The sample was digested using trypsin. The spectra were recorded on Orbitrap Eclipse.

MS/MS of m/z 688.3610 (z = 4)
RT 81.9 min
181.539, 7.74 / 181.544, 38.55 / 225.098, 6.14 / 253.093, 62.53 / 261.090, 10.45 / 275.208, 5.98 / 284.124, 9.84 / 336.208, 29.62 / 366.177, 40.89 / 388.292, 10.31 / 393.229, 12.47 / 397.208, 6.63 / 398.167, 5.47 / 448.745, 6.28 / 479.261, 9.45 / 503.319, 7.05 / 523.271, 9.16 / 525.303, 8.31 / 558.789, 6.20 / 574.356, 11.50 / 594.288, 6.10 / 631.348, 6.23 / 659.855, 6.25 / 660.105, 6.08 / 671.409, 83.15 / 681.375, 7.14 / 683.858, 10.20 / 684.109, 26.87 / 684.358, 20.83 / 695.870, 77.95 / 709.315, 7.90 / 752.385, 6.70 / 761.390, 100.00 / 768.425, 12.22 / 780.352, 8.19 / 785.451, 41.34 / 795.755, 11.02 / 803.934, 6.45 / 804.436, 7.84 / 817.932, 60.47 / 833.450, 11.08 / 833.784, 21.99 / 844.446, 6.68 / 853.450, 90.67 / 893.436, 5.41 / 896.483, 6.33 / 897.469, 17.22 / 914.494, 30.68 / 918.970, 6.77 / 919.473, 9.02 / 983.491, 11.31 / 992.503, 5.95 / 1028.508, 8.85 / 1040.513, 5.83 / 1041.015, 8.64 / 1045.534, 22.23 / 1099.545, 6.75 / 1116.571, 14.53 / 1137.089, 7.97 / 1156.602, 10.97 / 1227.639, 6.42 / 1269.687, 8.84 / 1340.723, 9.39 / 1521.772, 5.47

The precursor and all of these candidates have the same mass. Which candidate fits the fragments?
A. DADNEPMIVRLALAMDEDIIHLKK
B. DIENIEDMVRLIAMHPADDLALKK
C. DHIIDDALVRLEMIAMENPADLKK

Candidate C.

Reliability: 0.99
Ions assigned: 225.098 (a2), 253.093 (b2), 261.090 (int EM), 275.208 (y2), 284.124 (int PAD), 336.208 (y6^2), 366.177 (b3), 388.292 (y3), 393.229 (y7^2), 397.208 (int PADL), 398.167 (int NPAD), 448.745 (y8-18^2), 479.261 (b4), 503.319 (y4), 523.271 (y9^2), 525.303 (int PADLK), 558.789 (y10^2), 574.356 (y5), 594.288 (b5), 631.348 (b11^2), 671.409 (y6), 681.375 (y18^3), 683.858 (precursor-18^4), 684.109 (precursor-17^4), 684.358 (precursor-17^4 13C), 695.870 (b12^2), 709.315 (b6), 752.385 (b13-18^2), 761.390 (b13^2), 768.425 (y7-17), 780.352 (b7), 785.451 (y7), 795.755 (y21^3), 817.932 (b14^2), 833.450 (y22^3), 833.784 (y22^3 13C), 844.446 (b15-18^2), 853.450 (b15^2), 893.436 (b8), 896.483 (y8-18), 897.469 (y8-17), 914.494 (y8), 918.970 (b16^2), 919.473 (b16^2 13C), 983.491 (b17^2), 992.503 (b9), 1028.508 (y9-17), 1040.513 (b18^2), 1041.015 (b18^2 13C), 1045.534 (y9), 1099.545 (y10-17), 1116.571 (y10), 1521.772 (b13)